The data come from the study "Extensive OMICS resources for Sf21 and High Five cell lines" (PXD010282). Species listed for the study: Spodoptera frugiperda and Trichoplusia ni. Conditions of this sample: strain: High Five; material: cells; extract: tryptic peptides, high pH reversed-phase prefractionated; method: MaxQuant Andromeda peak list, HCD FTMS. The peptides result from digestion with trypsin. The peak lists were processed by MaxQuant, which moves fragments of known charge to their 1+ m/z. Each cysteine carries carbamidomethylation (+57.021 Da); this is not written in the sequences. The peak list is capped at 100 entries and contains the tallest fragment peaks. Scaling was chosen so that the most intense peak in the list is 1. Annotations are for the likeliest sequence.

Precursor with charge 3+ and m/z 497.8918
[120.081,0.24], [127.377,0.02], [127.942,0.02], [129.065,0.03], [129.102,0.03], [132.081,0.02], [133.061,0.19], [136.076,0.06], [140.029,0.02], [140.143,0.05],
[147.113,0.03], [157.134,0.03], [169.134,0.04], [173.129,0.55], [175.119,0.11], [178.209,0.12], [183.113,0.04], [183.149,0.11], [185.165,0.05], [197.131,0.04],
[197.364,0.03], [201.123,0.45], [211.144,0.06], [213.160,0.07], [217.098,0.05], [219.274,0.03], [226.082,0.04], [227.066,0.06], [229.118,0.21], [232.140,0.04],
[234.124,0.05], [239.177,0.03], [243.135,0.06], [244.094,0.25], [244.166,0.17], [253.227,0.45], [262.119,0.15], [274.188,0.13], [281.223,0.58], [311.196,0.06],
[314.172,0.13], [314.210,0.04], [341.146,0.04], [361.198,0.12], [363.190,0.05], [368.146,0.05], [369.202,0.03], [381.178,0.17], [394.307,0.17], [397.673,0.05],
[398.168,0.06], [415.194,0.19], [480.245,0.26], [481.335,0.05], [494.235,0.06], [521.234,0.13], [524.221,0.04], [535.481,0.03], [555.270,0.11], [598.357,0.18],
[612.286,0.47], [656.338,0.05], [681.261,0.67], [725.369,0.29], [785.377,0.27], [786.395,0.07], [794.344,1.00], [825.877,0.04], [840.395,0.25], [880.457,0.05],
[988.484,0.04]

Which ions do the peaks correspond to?
m/z 175.119: y1
m/z 232.140: y2
m/z 369.202: y3
m/z 555.270: y5
m/z 612.286: y6
m/z 725.369: y7
m/z 363.190: y7^2
m/z 840.395: y8
m/z 494.235: y9^2
m/z 244.094: b2
m/z 226.082: b2-18
m/z 227.066: b2-17
m/z 120.081: imm F

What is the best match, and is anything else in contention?
* DQFNFDLGGEHGR, 99%

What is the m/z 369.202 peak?
m/z 369.202 is labelled y3, which refers to the last 3 residues (HGR), charge 1+.

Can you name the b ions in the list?
b2.

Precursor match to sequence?
Theoretical m/z = 497.8919, thus error = -0.2 ppm.